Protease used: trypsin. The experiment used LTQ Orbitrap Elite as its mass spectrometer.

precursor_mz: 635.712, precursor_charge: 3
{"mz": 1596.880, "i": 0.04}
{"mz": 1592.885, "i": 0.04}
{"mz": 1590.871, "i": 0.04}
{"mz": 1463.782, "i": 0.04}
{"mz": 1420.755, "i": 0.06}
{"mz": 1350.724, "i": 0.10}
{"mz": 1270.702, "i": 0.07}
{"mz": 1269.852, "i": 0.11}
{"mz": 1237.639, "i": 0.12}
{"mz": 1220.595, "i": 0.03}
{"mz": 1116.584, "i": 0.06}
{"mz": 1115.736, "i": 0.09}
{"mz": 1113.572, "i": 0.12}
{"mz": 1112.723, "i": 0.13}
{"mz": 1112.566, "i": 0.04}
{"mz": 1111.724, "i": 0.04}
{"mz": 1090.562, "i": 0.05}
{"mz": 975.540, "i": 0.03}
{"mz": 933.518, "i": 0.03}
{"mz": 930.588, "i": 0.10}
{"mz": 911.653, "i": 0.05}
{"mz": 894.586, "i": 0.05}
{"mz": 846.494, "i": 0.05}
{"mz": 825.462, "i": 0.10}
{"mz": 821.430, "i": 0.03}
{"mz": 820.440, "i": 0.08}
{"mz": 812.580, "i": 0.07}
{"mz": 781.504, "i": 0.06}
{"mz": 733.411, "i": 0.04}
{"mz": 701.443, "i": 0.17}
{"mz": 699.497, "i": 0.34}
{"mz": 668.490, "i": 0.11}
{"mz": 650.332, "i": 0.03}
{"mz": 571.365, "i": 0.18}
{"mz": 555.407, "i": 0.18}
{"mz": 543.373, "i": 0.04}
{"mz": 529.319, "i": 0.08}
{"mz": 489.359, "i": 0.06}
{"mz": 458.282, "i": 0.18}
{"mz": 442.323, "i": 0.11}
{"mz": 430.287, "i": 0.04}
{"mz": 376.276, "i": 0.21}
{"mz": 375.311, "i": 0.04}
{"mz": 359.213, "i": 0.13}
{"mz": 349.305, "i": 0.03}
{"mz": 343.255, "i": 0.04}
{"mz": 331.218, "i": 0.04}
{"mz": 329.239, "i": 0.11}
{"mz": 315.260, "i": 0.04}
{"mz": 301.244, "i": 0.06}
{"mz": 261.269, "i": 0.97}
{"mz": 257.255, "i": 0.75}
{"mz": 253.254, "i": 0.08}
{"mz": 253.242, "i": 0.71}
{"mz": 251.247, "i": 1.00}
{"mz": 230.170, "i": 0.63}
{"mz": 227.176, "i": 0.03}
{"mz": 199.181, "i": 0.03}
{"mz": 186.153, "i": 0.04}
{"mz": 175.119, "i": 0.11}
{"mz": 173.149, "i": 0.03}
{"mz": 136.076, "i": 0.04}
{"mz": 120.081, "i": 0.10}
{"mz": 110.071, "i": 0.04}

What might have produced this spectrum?
(tmt)-VILLFDEQGEK(tmt)R (prob. 99%)

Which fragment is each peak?
- imm F, 120.081
- y1, 175.119
- tag ion, 230.170
- a1, 301.244
- b1, 329.239
- y3^2, 331.218
- b2, 442.323
- b3, 555.407
- b4, 668.490
- y5, 846.494
- b6, 930.588
- y6, 975.540
- y7, 1090.562
- y8, 1237.639
- y9, 1350.724

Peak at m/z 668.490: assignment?
The ion b4 accounts for m/z 668.490: the first 4 residues (VILL), charge 1+.

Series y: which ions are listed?
y1, y3, y5, y6, y7, y8 and y9.

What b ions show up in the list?
b1, b2, b3, b4 and b6.